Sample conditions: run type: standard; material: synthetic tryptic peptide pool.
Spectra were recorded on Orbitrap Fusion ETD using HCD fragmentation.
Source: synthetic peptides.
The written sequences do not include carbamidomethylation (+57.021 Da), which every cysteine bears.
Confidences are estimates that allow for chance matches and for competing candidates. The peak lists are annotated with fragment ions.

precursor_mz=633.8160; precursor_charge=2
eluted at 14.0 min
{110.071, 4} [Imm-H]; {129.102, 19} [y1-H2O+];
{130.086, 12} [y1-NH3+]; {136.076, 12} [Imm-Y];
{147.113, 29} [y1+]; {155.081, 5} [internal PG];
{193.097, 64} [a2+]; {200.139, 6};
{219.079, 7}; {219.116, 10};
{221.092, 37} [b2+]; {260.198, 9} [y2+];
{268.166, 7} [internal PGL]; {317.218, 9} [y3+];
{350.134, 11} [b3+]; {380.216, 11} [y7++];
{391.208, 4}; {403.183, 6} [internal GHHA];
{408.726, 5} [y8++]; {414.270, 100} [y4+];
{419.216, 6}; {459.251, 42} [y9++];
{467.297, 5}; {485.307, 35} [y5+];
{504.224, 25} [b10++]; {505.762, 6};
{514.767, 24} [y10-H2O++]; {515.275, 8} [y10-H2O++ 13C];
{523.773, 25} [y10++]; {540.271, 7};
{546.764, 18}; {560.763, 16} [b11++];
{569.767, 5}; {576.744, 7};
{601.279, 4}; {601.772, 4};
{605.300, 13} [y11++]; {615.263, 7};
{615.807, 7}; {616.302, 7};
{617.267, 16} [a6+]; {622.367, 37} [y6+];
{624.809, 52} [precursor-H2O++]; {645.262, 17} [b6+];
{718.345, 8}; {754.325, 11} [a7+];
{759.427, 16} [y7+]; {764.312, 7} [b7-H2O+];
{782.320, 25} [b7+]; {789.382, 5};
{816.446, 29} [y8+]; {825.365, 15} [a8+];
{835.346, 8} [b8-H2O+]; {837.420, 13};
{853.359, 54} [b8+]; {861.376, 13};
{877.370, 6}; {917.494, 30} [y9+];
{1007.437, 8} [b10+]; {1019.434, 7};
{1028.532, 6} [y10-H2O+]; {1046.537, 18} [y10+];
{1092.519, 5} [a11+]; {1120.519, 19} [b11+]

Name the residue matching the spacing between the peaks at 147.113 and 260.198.
Difference 113.085, in line with leucine or isoleucine (L/I) (residue mass 113.084).

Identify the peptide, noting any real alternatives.
1. GYETGHHAPGLK 99%

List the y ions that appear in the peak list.
y1, y2, y3, y4, y5, y6, y7, y8, y9, y10 and y11.

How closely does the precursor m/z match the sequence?
The calculated m/z is 633.8149, so the error is +1.7 ppm.

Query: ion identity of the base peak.
The peak at m/z 414.270 comes from y4+, that is, the last 4 residues (PGLK), charge 1+.

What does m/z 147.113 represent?
Assignment for m/z 147.113: y1+, i.e. the last residue (K), charge 1+.